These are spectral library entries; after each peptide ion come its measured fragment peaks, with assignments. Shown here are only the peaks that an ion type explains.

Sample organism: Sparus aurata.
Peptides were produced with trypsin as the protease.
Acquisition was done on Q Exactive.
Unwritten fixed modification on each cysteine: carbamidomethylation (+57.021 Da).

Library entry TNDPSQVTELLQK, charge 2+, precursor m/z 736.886
129.102 293 (y1-H2O)
130.086 137 (y1-NH3)
147.113 309 (y1)
185.092 130 (internal PS)
198.088 160 (b2-H2O)
199.071 214 (b2-NH3)
216.098 736 (b2)
230.077 266 (internal ND)
257.161 261 (y2-H2O)
258.144 463 (y2-NH3)
275.171 261 (y2)
295.140 109 (internal PSQ-H2O)
313.115 202 (b3-H2O)
313.150 163 (internal PSQ)
314.098 338 (b3-NH3)
331.124 521 (b3)
344.181 118 (internal TEL)
388.255 360 (y3)
410.168 138 (b4-H2O)
412.219 387 (internal PSQV)
428.177 107 (b4)
501.339 358 (y4)
513.266 116 (internal PSQVT)
571.825 348 (y10(2+))
630.383 212 (y5)
731.429 999 (y6)
742.339 137 (b7)
830.497 852 (y7)
941.534 138 (y8-NH3)
958.551 109 (y8)
1045.584 346 (y9)
1142.639 875 (y10)
1257.657 179 (y11)
Confidence: 99%

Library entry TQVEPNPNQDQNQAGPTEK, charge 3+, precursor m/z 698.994
147.111 412 (y1)
202.117 217 (a2)
212.101 584 (b2-H2O)
230.111 999 (b2)
258.143 168 (y2-H2O)
276.153 262 (y2)
312.148 177 (b3-NH3)
329.181 207 (b3)
341.143 148 (internal EPN)
377.199 185 (y3)
458.221 427 (b4)
474.253 214 (y4)
531.275 454 (y5)
602.311 599 (y6)
669.316 236 (b6)
1087.488 269 (y10)
Confidence: 99%

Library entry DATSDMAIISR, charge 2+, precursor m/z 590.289
86.097 999 (imm. L/I)
88.039 44 (a1)
104.053 63 (imm. M)
159.076 238 (a2)
161.091 39 (internal TS-CO)
171.076 74 (internal TS-H2O)
173.128 91 (internal IS-CO)
175.118 149 (y1)
187.070 181 (b2)
189.086 44 (internal TS)
199.179 130 (internal II-CO)
201.122 72 (internal IS)
227.174 69 (internal II)
262.150 95 (y2)
270.107 57 (b3-H2O)
288.118 63 (b3)
375.233 108 (y3)
488.317 129 (y4)
559.353 156 (y5)
690.392 159 (y6)
805.419 170 (y7)
892.450 181 (y8)
993.499 81 (y9)
Confidence: 99%

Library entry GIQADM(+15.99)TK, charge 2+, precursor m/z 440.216
74.061 23 (imm. T)
84.045 102 (imm. Q-NH3)
84.081 73 (imm. K-NH3)
86.097 272 (imm. L/I)
101.071 278 (imm. Q)
104.053 77 (imm. M)
129.102 86 (y1-H2O)
130.086 41 (y1-NH3)
143.118 999 (a2)
147.113 51 (y1)
171.113 189 (b2)
230.150 52 (y2-H2O)
248.160 106 (y2)
291.133 18 (y5(2+))
299.172 26 (b3)
315.129 16 (internal QAD)
331.197 35 (y3-CH4SO)
346.158 189 (y6-H2O(2+))
355.163 21 (y6(2+))
395.196 52 (y3)
446.224 48 (y4-CH4SO)
510.222 85 (y4)
517.262 84 (y5-CH4SO)
563.250 19 (y5-H2O)
581.260 101 (y5)
645.320 79 (y6-CH4SO)
691.307 42 (y6-H2O)
692.292 93 (y6-NH3)
709.319 86 (y6)
Confidence: 99%

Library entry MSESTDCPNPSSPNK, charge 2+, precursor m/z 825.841
129.102 117 (y1-H2O)
189.086 119 (internal ST)
191.084 254 (a2)
199.071 108 (internal SE-H2O)
201.068 257 (b2-H2O)
212.102 266 (internal PN)
217.081 347 (internal SE)
219.078 350 (b2)
261.153 101 (y2)
286.102 148 (internal SES-H2O)
304.113 157 (internal SES)
330.110 337 (b3-H2O)
341.181 113 (y3-NH3)
358.207 821 (y3)
435.154 129 (b4)
445.239 331 (y4)
532.270 118 (y5)
629.323 876 (y6)
840.416 999 (y8)
983.416 147 (y9-NH3)
1000.446 314 (y9)
1001.454 345 (y9+i)
1115.475 311 (y10)
1216.521 240 (y11)
1303.556 445 (y12)
Confidence: 99%